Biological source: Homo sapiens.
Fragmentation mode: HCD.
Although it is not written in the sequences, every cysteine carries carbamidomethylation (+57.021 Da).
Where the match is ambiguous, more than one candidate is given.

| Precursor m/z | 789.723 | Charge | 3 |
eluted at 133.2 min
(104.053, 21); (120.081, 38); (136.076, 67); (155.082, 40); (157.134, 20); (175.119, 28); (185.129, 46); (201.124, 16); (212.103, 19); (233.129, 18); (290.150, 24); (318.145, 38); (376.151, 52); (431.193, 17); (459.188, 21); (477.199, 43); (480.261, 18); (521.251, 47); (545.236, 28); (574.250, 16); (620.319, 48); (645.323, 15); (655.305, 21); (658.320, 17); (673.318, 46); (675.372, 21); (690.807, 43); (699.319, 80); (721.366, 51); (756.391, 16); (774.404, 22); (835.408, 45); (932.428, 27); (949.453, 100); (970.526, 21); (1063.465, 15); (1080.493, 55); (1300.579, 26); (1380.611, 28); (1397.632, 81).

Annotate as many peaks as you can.
| m/z | ion |
|---|---|
| 175.119 | y1 |
| 521.251 | y4 |
| 620.319 | y5 |
| 721.366 | y6 |
| 835.408 | y7 |
| 949.453 | y8 |
| 1080.493 | y9 |
| 1300.579 | y11 |
| 1397.632 | y12 |
| 699.319 | y12(2+) |
| 185.129 | b2 |
| 774.404 | b7 |
| 970.526 | b9 |
| 932.428 | y8-NH3 |
| 1063.465 | y9-NH3 |
| 1380.611 | y12-NH3 |
| 690.807 | y12-NH3(2+) |
| 756.391 | b7-H2O |
| 157.134 | a2 |
| 155.082 | int(PG) |
| 201.124 | int(TV) |
| 318.145 | int(PGY) |
| 376.151 | int(PYD) |
| 477.199 | int(PYDT) |
| 574.250 | int(PYDTP) |
| 673.318 | int(PYDTPV) |
| 104.053 | immonium M |
| 136.076 | immonium Y |

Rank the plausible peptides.
LALPYDTPVPGYMNNTVNTMR
Certainty: near certain

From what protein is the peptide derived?
Glycogen phosphorylase, liver form (PYGL, P06737), residues 223 to 243.

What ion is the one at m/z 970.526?
m/z 970.526, ion b9, the first 9 residues (LALPYDTPV), charge 1+.